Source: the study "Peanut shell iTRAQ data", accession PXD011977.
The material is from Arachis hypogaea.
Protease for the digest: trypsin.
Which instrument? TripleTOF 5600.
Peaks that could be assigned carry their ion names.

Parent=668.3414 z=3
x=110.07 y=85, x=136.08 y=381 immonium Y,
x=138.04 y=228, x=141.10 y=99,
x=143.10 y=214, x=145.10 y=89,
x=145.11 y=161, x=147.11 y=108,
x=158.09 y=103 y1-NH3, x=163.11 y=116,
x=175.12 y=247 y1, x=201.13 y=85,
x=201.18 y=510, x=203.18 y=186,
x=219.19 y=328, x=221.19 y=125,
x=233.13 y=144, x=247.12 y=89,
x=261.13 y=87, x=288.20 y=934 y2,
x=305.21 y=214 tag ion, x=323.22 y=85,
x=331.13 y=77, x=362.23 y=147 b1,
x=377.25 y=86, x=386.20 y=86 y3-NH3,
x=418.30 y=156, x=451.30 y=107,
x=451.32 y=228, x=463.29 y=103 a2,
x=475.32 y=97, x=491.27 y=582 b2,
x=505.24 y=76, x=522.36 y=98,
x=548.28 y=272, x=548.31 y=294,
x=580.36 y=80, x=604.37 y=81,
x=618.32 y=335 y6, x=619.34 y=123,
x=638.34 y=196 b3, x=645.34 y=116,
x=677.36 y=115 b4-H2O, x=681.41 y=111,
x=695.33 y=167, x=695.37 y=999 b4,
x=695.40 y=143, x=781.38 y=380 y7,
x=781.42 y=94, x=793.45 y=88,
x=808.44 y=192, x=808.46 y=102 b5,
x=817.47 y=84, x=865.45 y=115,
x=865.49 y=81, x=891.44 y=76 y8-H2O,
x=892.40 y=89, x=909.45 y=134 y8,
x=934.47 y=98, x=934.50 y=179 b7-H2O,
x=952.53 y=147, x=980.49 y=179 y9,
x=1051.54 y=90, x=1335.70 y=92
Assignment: (+304.21)-GEFGIGSAAQYGSADLR
Confidence in the match: high, 99%
Competing matches: n/a
Theoretical neutral mass: 2002.0063 Da | Precursor error: -1.9 ppm | Bonds covered: 11 of 16 | From protein: Thylakoid lumenal protein (Ahy_A05g025837, A0A444Z8Z4) | Residues: 83-99 | Species: Arachis hypogaea | Precursor neutral mass: 2002.002 Da | Residues the ladder does not order: G6-A8, G12-D15